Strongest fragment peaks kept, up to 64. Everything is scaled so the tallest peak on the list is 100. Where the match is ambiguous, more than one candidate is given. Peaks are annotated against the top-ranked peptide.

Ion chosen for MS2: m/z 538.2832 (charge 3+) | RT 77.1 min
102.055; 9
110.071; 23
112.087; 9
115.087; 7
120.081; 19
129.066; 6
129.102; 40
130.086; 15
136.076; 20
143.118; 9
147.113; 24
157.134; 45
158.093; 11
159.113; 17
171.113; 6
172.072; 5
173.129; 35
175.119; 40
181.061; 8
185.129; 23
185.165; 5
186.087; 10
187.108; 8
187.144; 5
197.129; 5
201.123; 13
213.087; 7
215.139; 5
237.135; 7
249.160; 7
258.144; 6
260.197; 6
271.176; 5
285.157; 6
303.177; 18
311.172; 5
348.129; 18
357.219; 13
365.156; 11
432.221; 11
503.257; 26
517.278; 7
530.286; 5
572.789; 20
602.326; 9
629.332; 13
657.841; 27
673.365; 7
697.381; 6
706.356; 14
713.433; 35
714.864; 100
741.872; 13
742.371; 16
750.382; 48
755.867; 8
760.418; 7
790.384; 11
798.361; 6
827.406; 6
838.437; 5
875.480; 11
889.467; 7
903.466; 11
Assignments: imm. E at 102.055, imm. R-17 at 112.087, int. GA at 129.066, int. GL-28 at 143.118, a2 at 157.134, y1-17 at 158.093, int. GL at 171.113, int. NG at 172.072, y1 at 175.119, b2 at 185.129, int. AN at 186.087, a3 at 271.176, int. NGL at 285.157, y3 at 303.177, y4 at 432.221, y5 at 503.257, y11^2 at 572.789, y6 at 602.326, y12^2 at 629.332, y13^2 at 657.841, y7 at 673.365, y14-17^2 at 706.356, y14^2 at 714.864, y15-17^2 at 741.872, y15-17^2 M+1 at 742.371, y15^2 at 750.382
Suggested sequence: LANGLGREEAVAEGAR
Match probability: 99%
PTMs: none
Elemental formula: C66H113N23O24
Precursor mass error: -3.2 ppm
Cleavages seen: 11 of 15
Protein match: Interferon regulatory factor 2-binding protein 1 (IRF2BP1, Q8IU81)
Residues: 136-151
Stretches of unproven order: G6-E9, G14-A15

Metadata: Sample organism: Homo sapiens. The sample: material: cell line; strain: A2780. Digested with trypsin. Fragmentation type: HCD.